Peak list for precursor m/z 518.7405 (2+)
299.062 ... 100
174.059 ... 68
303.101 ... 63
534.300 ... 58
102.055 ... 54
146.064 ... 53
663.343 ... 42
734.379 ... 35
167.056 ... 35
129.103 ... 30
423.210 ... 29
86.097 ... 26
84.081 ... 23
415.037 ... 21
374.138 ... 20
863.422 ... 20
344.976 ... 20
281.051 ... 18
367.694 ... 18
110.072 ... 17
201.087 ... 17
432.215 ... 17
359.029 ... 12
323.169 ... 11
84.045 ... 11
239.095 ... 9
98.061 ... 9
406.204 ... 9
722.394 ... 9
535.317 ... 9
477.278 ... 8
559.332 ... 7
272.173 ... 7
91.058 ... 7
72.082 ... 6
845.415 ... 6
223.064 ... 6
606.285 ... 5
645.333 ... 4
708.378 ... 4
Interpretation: (+42.01)-MEAEGSSRK
Conf.: very strong
Chemical formula: C40H69N13O17S | Monoisotopic mass: 1035.4655 Da | Precursor error: +0.9 ppm | Explained intensity: 64%
Peak identities:
84.045 E-H2O immonium
84.081 K-NH3 immonium
102.055 E immonium
129.103 y1-H2O
146.064 a1
174.059 b1
201.087 internal EA
303.101 b2
323.169 y6-H2O++
367.694 y7++
374.138 b3
423.210 y8-H2O++
432.215 y8++
477.278 y4
534.300 y5
645.333 y6-H2O
663.343 y6
734.379 y7
845.415 y8-H2O
863.422 y8

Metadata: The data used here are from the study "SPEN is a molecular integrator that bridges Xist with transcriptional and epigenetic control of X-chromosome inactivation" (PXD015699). The biological material was derived from Mus musculus. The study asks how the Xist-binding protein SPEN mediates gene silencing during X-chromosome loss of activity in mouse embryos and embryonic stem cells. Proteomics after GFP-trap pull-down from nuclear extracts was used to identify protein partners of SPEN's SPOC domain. Recorded for this sample: material: nuclear extract; extract: GFP-trap immunoprecipitate. The sample was digested using trypsin. Mass spectrometer Q Exactive HF-X, fragmentation HCD.